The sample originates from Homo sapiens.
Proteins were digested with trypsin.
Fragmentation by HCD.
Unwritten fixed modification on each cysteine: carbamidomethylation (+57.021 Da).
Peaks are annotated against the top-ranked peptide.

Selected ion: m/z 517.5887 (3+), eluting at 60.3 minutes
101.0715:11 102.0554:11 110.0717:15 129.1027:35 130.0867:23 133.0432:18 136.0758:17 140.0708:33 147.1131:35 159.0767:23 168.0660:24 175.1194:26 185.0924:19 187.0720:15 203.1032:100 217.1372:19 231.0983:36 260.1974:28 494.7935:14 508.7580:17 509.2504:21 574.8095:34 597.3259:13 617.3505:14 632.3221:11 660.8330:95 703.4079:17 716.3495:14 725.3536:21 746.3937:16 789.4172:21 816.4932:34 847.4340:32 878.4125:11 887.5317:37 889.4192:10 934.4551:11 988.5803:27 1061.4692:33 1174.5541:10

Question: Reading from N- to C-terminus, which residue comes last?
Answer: Lysine, i.e. K.

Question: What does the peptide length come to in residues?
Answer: It has 14 residues.

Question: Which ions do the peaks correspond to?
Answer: 102.06: imm. E; 129.10: y(1)-H2O+; 130.09: y(1)-NH3+; 133.04: imm. C(cam); 147.11: y(1)+; 159.08: internal EG-CO; 187.07: internal EG; 203.10: a(2)+; 231.10: b(2)+; 260.20: y(2)+; 494.79: y(9)++; 574.81: y(10)++; 632.32: y(11)++; 660.83: y(12)++; 703.41: y(6)+; 716.35: y(13)-H2O++; 725.35: y(13)++; 816.49: y(7)+; 887.53: y(8)+; 988.58: y(9)+

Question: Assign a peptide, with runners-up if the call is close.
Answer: TEGN[Deamidated]CTALTRGELK [very strong, 99%]